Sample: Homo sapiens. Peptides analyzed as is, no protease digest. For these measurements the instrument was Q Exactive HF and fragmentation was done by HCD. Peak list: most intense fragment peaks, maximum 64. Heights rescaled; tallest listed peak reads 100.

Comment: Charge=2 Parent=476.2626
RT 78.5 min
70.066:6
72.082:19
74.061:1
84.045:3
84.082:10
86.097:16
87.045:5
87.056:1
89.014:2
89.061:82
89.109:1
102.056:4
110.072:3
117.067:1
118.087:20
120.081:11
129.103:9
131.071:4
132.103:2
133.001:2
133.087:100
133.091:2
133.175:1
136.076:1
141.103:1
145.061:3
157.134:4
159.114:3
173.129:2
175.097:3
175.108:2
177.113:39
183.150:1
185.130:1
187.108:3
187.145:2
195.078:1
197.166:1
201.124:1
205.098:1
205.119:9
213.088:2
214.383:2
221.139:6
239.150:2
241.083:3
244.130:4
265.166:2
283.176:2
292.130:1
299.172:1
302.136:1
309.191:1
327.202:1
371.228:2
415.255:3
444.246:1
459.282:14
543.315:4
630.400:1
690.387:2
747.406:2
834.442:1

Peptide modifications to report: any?
No, none to report.

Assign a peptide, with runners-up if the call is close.
KLSDVFGSV - secure

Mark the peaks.
118.087 y1+; 205.119 y2+; 444.246 b4+; 543.315 b5+; 690.387 b6+; 747.406 b7+; 834.442 b8+; 187.108 y2-H2O+; 244.130 y3-H2O+; 292.130 internal-FGS; 302.136 internal-SDV; 72.082 Imm-V; 84.082 Imm-K-NH3; 86.097 Imm-L/I; 120.081 Imm-F